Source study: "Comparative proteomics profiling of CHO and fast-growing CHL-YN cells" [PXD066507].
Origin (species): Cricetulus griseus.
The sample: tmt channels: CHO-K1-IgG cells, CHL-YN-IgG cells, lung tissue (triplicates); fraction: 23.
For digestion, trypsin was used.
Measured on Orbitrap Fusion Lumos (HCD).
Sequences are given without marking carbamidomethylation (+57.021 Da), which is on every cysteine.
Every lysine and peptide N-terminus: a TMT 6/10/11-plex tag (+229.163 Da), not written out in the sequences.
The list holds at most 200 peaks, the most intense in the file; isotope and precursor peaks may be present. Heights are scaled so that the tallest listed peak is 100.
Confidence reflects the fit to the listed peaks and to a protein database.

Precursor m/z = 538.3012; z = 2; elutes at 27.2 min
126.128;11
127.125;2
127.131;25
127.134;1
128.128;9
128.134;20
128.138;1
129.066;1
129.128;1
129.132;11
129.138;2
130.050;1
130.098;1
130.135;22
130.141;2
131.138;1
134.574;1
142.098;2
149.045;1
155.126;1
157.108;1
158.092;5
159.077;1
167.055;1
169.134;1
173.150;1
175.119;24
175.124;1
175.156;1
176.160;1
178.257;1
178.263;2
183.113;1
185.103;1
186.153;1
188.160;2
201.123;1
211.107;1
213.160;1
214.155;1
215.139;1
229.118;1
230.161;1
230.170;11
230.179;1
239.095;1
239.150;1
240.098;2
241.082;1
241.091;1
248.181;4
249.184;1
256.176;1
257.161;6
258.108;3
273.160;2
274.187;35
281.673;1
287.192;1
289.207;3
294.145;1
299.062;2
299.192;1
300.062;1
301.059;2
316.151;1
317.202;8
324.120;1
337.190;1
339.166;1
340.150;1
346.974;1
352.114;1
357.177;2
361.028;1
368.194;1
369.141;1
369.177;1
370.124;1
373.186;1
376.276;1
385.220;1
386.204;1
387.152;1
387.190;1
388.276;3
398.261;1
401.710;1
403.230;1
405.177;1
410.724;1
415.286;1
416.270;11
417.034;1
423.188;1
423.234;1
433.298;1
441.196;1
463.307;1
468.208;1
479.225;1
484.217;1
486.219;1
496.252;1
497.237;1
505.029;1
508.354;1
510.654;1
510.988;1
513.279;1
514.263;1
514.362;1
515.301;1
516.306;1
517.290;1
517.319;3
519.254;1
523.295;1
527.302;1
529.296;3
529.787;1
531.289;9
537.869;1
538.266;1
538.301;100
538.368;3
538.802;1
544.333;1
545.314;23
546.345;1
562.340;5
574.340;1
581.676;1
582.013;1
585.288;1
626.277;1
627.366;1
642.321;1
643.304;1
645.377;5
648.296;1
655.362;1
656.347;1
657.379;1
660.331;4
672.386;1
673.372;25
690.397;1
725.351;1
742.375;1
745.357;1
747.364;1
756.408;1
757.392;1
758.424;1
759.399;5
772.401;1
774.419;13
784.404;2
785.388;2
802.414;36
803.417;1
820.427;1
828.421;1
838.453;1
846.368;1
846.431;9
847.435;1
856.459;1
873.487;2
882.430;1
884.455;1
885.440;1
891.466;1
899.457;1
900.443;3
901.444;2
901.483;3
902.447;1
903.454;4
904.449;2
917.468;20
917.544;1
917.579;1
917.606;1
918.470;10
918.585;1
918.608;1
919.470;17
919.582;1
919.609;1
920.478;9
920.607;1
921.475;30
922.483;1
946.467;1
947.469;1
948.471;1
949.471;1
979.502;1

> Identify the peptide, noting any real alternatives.
#1 SVEQEVR	very high

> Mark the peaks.
126.128 reporter ion, 127.125 reporter ion, 127.131 reporter ion, 127.134 reporter ion, 128.128 reporter ion, 128.134 reporter ion, 128.138 reporter ion, 129.128 reporter ion, 129.132 reporter ion, 129.138 reporter ion, 130.135 reporter ion, 130.141 reporter ion, 131.138 reporter ion, 157.108 y1-H2O, 158.092 y1-NH3, 175.119 y1, 201.123 internal VE-CO, 211.107 internal VE-H2O, 229.118 internal VE, 230.170 whole tag, 240.098 internal EQ-H2O, 256.176 y2-H2O, 257.161 y2-NH3, 258.108 internal EQ, 274.187 y2, 289.207 a1, 317.202 b1, 339.166 internal VEQ-H2O, 357.177 internal VEQ, 369.141 internal EQE-H2O, 385.220 y3-H2O, 386.204 y3-NH3, 387.152 internal EQE, 388.276 a2, 398.261 b2-H2O, 403.230 y3, 416.270 b2, 486.219 internal VEQE, 513.279 y4-H2O, 514.263 y4-NH3, 517.319 a3, 527.302 b3-H2O, 529.296 precursor-H2O++, 529.787 precursor-NH3++, 531.289 y4, 538.301 precursor++, 538.802 precursor++ iso1, 545.314 b3, 642.321 y5-H2O, 643.304 y5-NH3, 645.377 a4, 655.362 b4-H2O, 656.347 b4-NH3, 660.331 y5, 673.372 b4, 742.375 y6-NH3, 759.399 y6, 774.419 a5, 784.404 b5-H2O, 785.388 b5-NH3, 802.414 b5, 803.417 b5 iso1, 873.487 a6, 884.455 b6-NH3, 901.483 b6

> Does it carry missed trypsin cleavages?
No missed cleavages.

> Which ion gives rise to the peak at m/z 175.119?
The peak at m/z 175.119 belongs to y1, i.e. the last residue (R), charge 1+.

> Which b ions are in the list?
b1, b2, b3, b4, b5 and b6.

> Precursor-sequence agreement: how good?
The calculated value is m/z 538.3009, and the resulting error is +0.6 ppm.